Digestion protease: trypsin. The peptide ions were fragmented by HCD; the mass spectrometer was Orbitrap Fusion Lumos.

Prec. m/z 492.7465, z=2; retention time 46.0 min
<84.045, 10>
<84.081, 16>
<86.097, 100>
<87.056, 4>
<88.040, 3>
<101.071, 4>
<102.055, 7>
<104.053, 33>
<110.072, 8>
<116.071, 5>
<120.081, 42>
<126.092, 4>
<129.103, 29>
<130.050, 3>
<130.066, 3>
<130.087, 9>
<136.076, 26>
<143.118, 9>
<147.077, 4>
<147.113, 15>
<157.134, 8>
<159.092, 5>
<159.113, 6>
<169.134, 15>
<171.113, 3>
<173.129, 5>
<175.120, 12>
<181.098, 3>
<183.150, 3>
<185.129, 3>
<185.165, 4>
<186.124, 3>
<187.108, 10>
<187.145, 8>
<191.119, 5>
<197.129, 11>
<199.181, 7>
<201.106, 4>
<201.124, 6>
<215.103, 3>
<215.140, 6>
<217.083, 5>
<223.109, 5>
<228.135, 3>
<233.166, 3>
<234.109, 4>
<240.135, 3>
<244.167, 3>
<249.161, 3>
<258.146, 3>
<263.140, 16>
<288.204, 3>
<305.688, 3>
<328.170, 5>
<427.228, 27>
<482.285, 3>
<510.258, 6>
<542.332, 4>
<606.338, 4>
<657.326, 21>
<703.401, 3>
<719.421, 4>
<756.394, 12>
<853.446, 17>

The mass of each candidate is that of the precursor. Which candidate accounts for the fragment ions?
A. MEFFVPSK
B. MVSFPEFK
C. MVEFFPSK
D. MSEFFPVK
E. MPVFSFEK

E. Match counts for b and y ions: 3 for A, 3 for B, 3 for C, 3 for D and 7 for E.

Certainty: 99%
What each peak is: imm E-H2O (84.05); imm K-NH3 (84.08); imm E (102.06); imm M (104.05); imm F (120.08); y1-H2O (129.10); y1-NH3 (130.09); y1 (147.11); a2 (201.11); y2-H2O (258.15); b3 (328.17); y7^2 (427.23); y4 (510.26); y5 (657.33); y6 (756.39); y7 (853.45)